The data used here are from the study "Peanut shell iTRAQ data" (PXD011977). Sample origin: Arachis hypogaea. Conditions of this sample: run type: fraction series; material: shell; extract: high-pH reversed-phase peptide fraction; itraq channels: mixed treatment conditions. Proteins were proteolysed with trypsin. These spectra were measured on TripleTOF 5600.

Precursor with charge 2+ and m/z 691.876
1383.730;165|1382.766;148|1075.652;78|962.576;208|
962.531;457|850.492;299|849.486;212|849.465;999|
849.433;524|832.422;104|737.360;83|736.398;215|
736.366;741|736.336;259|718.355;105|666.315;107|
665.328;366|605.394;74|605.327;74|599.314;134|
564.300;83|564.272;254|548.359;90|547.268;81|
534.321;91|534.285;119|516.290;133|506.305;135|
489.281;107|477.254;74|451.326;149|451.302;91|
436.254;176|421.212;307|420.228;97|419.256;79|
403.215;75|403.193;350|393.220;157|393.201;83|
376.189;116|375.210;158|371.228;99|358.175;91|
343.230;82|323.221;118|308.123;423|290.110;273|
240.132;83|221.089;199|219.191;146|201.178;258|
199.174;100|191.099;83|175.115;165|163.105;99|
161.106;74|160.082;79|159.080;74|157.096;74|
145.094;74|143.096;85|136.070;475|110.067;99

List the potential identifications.
YGSLIIATGSSASR, 99%

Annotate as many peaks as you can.
b2: 221.089
b3-H2O: 290.110
b3: 308.123
internal GSLI: 371.228
b4-H2O: 403.193
y4: 420.228
b4: 421.212
b5-H2O: 516.290
b5: 534.285
y6: 564.272
y7: 665.328
y8-H2O: 718.355
y8: 736.366
y9-NH3: 832.422
y9: 849.433
y10: 962.531

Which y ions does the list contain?
y4, y6, y7, y8, y9 and y10.

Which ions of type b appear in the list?
b2, b3, b4 and b5.

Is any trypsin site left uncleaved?
None.

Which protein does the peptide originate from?
monodehydroascorbate reductase (NADH) (Ahy_B03g064228, A0A444ZZ66), residues 172 to 185; the same sequence is also encoded elsewhere (other genes: 1).